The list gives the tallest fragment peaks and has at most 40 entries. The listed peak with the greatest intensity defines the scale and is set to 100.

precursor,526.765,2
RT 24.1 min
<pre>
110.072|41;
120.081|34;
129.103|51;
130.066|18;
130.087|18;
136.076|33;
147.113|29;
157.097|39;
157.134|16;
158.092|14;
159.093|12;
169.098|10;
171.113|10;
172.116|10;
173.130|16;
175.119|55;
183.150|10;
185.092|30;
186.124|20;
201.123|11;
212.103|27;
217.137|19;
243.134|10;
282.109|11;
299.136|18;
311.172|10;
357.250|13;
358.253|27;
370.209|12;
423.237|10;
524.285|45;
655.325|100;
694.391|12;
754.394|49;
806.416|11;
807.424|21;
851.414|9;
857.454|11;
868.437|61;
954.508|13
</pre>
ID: SPNVMTTFR
Estimated confidence: 99%
Chemical formula: C45H73N13O14S; Monoisotopic mass: 1051.5121 Da; Share of listed intensity explained: 53%; Cleavages seen: 6 of 8; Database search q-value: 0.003; Organism: Homo sapiens; Order not fixed by the main ion series: S1-P2, T7-F8
Peak identities:
y1 +R	175.119
y3 +TF	423.237
y4 +T	524.285
y5 +M	655.325
y6 +V	754.394
y7 +N	868.437
b2 +SP	185.092
b3 +N	299.136
y1-NH3	158.092
y7-NH3	851.414
b3-NH3	282.109
a2	157.097
int(PN)	212.103
int(PNV)	311.172
immonium F	120.081

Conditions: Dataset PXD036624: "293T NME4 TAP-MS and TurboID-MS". Sample origin: Homo sapiens. Digest: trypsin. Fragmentation was carried out by HCD, with Q Exactive HF as the instrument.